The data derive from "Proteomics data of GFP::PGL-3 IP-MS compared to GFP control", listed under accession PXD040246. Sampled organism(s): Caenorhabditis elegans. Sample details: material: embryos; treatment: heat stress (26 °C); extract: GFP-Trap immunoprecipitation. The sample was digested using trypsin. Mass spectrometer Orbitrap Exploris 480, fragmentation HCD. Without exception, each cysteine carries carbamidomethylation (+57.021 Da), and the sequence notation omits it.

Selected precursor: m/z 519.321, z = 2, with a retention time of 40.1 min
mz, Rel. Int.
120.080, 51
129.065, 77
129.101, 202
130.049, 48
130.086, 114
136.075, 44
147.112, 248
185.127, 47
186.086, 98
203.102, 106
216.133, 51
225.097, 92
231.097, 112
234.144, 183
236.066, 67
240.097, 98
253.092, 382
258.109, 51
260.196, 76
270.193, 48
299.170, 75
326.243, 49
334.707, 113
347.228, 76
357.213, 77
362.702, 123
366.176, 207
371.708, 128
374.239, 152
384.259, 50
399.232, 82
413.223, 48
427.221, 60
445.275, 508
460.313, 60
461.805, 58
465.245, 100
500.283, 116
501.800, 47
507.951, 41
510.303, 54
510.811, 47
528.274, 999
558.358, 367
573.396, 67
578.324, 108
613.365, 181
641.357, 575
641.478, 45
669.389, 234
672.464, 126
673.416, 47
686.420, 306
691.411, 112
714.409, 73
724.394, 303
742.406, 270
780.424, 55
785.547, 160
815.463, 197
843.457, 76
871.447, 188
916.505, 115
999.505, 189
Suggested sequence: DHLVLLLSK [0.99]
Mods: none | Chemical formula: C48H84N12O13 | Calculated mass: 1036.6281 Da | Matched intensity: 26% | Bonds covered: 8 of 8 | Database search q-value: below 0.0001 | Source protein: Endocytosis protein RME-8 (rme-8, G5ED36) | Protein positions: 917-925 | Order not shown by the fragments: none
Peaks accounted for:
m/z 147.11: y1
m/z 234.14: y2
m/z 347.23: y3
m/z 460.31: y4
m/z 573.40: y5
m/z 672.46: y6
m/z 785.55: y7
m/z 461.81: y8^2
m/z 253.09: b2
m/z 366.18: b3
m/z 465.25: b4
m/z 578.32: b5
m/z 691.41: b6
m/z 129.10: y1-18
m/z 130.09: y1-17
m/z 216.13: y2-18
m/z 225.10: a2
m/z 510.81: parent-17^2
m/z 326.24: int LVL